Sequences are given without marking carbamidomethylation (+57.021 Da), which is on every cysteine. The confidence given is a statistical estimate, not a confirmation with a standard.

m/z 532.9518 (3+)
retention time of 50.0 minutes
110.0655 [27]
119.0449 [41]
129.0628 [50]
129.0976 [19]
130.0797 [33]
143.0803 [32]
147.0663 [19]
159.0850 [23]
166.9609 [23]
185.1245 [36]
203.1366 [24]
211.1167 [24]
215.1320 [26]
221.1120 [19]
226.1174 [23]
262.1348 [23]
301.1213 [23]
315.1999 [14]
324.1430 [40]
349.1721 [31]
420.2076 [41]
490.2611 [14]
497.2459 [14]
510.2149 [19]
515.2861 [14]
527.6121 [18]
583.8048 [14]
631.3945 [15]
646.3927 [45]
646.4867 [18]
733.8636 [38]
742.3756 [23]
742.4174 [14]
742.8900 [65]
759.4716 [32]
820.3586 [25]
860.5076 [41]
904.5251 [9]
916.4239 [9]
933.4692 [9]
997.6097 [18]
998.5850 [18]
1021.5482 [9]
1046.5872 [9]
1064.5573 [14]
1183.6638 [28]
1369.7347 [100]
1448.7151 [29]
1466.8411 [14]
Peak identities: y2+ (262.13), y3+ (349.17), y4+ (420.21), y7+ (759.47), y8+ (860.51), y10+ (1183.66), y12+ (1369.73), y13++ (742.38), b9+ (1064.56), y5-H2O+ (515.29), y10-NH3++ (583.80), y13-NH3++ (733.86), b7-H2O+ (820.36), b8-H2O+ (933.47)
Best match: INGEWHTIILASDK 0.99
Modified residues: none | Backbone bonds with an ion: 9 of 13 | Measured neutral mass: 1595.834 Da | Order not shown by the fragments: G3-E4, W5-H6, D13-K14

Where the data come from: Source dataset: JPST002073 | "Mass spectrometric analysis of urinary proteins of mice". The biological material was derived from Mus musculus. Mouse urinary proteins analysed by semiquantitative LC-MS/MS on a TripleTOF 5600. The enzyme used for digestion was trypsin. The instrument in this experiment was TripleTOF 5600.